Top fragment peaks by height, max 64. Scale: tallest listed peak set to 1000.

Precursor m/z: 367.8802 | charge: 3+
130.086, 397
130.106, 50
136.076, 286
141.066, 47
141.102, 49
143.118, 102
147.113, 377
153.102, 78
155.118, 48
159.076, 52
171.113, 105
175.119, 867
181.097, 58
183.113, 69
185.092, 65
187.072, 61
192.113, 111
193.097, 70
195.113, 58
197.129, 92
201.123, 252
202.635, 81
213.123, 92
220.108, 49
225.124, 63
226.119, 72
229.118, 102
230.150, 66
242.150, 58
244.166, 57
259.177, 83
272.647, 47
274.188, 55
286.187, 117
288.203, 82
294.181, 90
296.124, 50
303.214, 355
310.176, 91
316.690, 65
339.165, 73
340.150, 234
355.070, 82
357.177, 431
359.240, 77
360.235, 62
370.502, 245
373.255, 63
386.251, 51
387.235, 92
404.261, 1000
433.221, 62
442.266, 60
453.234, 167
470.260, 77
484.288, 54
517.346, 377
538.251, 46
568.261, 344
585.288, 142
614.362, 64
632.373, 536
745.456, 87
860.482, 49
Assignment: [Acetyl]-KADIDLTKR [high]
PTMs: acetylation on the N-terminus
Chemical formula: C47H84N14O16
Monoisotopic mass: 1100.6190 Da
Error: -0.2 ppm
Explained intensity: 66%
Source protein: Small ribosomal subunit protein uS13 (RPS18, P62269)
Precursor neutral mass: 1100.619 Da
Residues whose order the peaks leave open: none
Peak labels:
ion	m/z
a1	143.12
internal AD-CO	159.08
b1	171.11
y1	175.12
internal AD	187.07
internal DI-CO	201.12
y3^2+	202.64
b2-NH3	225.12
internal DI	229.12
internal TK	230.15
b2	242.15
y4^2+	259.18
y2-NH3	286.19
y2	303.21
y5^2+	316.69
b3-H2O	339.17
b3-NH3	340.15
b3	357.18
y3-H2O	386.25
y3-NH3	387.24
y3	404.26
a4	442.27
b4-NH3	453.23
b4	470.26
y4	517.35
b5-NH3	568.26
b5	585.29
y5-H2O	614.36
y5	632.37
y6	745.46
y7	860.48

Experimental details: Sample from Homo sapiens. Experimental condition: clinical group: histologically normal; time: fetal; material: heart; extract: SDS-PAGE gel protein fractionation; method: gel fractionation, LTQ Orbitrap Velos; fraction: 22. Proteins were digested with trypsin. Spectra were acquired by HCD fragmentation.